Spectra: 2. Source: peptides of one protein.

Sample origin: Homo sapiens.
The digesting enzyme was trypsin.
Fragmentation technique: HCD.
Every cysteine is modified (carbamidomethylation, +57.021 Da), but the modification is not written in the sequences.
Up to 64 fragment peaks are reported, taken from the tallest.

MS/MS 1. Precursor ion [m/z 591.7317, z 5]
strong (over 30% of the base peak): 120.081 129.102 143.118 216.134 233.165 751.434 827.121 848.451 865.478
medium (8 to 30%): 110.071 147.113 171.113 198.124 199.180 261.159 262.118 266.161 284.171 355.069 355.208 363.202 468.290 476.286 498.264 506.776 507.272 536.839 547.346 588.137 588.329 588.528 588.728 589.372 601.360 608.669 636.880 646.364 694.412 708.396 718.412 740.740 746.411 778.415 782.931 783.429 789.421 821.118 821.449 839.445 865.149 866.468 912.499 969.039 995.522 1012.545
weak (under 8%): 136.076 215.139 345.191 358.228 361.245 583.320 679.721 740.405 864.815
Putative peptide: SKFLLENSVLKMEYAEVRVLHLAHK
Probability correct: 0.99
Competing matches: none close
Marked peaks: 129.102 = y1-H2O, 120.081 = F immonium, 827.121 = y21³⁺, 233.165 = internal FL-CO, 216.134 = b2, 848.451 = y14²⁺, 261.159 = internal FL, 588.329 = prec-NH3⁵⁺, 789.421 = y20³⁺, 588.528 = prec-NH3⁵⁺ M+1, 110.071 = H immonium, 718.412 = b6, 476.286 = b4, 708.396 = y18³⁺, 363.202 = b3, 536.839 = y9²⁺, 636.880 = y11²⁺, 865.149 = y22³⁺ M+1, 507.272 = b13³⁺, 646.364 = y16³⁺, 608.669 = y15³⁺, 588.728 = prec-NH3⁵⁺ M+2, 782.931 = y13²⁺, 589.372 = b5, 284.171 = y2, 969.039 = y16²⁺, 912.499 = y15²⁺, 839.445 = y14-H2O²⁺, 355.208 = y3, 468.290 = y4, 147.113 = y1, 198.124 = b2-H2O, 266.161 = y2-H2O, 601.360 = y10²⁺, 345.191 = b3-H2O, 136.076 = Y immonium, 358.228 = y9³⁺, 864.815 = y22³⁺

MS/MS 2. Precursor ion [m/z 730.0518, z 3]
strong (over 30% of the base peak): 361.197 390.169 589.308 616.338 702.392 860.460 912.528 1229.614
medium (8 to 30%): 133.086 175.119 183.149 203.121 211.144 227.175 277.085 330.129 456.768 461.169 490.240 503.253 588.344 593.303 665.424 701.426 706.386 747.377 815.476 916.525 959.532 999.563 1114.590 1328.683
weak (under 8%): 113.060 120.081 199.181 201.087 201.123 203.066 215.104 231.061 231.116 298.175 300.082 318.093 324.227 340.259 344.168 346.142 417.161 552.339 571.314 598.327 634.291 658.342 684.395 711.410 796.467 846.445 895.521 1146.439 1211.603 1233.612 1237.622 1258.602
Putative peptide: M[Oxidation]EILLLMVDDSPLIVEWR
Probability correct: 0.99
Competing matches: none close
Marked peaks: 912.528 = y7, 589.308 = y4, 702.392 = y5, 361.197 = y2, 390.169 = b3, 1229.614 = y10, 616.338 = b5, 860.460 = b7, 815.476 = y6, 503.253 = b4, 490.240 = y3, 999.563 = y8, 456.768 = y7²⁺, 211.144 = internal PL, 1114.590 = y9, 183.149 = internal PL-CO, 277.085 = b2, 175.119 = y1, 330.129 = internal VDD, 665.424 = b6-CH4SO, 588.344 = a5, 203.121 = internal MV-CO, 227.175 = internal IL, 1328.683 = y11, 959.532 = b8, 461.169 = internal MVDD, 711.410 = b6-H2O, 346.142 = internal MVD, 1211.603 = y10-H2O, 552.339 = b5-CH4SO, 796.467 = b7-CH4SO, 231.061 = internal DD, 318.093 = internal DDS, 324.227 = internal PLI, 340.259 = internal ILL, 1258.602 = b11-H2O, 215.104 = internal VD, 231.116 = internal MV, 598.327 = b5-H2O, 300.082 = internal DDS-H2O, 203.066 = internal DS, 344.168 = y2-NH3, 199.181 = internal IL-CO, 417.161 = internal VDDS, 298.175 = internal SPL

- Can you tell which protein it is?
  Geranylgeranyl transferase type-2 subunit alpha (RABGGTA, Q92696).

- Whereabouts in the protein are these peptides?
  MEILLLMVDDSPLIVEWR (271-288), SKFLLENSVLKMEYAEVRVLHLAHK (427-451).

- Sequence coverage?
  Covered residues: 43/567 (8%).